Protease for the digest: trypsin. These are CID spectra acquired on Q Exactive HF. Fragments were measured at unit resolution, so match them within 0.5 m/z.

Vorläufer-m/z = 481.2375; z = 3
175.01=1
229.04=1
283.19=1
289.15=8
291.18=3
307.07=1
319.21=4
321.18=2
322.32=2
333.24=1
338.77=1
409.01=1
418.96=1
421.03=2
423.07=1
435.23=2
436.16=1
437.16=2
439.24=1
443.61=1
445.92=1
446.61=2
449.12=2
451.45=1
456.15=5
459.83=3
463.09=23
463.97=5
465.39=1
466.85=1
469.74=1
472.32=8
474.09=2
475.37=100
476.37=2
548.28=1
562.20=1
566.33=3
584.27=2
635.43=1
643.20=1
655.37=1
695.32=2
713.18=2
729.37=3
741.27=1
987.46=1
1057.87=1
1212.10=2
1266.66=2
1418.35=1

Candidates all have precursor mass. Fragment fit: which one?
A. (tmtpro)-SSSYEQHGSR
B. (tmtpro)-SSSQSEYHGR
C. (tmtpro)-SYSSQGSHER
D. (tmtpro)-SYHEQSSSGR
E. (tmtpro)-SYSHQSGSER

Pick A, (tmtpro)-SSSYEQHGSR. b and y ions matched: 9 for A, 2 for B, 3 for C, 4 for D and 1 for E.

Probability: 99%
Ions assigned: 319.21 is y3+ | 456.15 is y4+ | 475.37 is precursor-H2O+++ | 566.33 is b3+ | 584.27 is y5+ | 729.37 is b4+